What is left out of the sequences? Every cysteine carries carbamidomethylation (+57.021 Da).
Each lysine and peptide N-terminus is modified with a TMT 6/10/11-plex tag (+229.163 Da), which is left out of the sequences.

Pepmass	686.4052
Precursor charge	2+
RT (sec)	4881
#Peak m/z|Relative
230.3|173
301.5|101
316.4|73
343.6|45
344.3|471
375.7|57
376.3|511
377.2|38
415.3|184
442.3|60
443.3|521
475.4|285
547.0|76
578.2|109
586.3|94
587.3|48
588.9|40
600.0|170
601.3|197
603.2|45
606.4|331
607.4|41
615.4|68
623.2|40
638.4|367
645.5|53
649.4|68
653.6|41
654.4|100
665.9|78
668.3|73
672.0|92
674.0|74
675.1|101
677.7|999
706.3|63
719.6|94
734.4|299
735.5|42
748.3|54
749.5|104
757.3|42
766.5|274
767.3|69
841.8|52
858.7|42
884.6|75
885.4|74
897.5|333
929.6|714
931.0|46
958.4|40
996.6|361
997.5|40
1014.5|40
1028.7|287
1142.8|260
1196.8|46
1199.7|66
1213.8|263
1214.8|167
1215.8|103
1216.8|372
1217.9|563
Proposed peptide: NVYQYVK - 99%
Elemental formula: C59[13C]8H104N12[15N]2O16 | Explained intensity: 59% | Bonds covered: 6 of 6 | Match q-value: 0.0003 | Protein's organism: Paratrimastix pyriformis | Observed mass: 1370.796 Da | Order not fixed by the main ion series: none
Peak assignments:
316.4,a(1)
344.3,b(1)
376.3,y(1)
377.2,y(1) iso1
415.3,a(2)
443.3,b(2)
475.4,y(2)
578.2,a(3)
606.4,b(3)
607.4,b(3) iso1
638.4,y(3)
677.7,precursor-H2O^2
734.4,b(4)
735.5,b(4) iso1
749.5,y(4)-NH3
766.5,y(4)
897.5,b(5)
929.6,y(5)
996.6,b(6)
997.5,b(6) iso1
1028.7,y(6)

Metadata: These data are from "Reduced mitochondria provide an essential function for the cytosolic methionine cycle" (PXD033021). In terms of species, the sample is from Paratrimastix pyriformis. Experimental condition: material: cells; tmt channels: differential centrifugation subcellular fractions (LOPIT). The sample was digested using trypsin. Acquired on Orbitrap Fusion with CID. Fragment masses are of low resolution, good to about 0.5 m/z.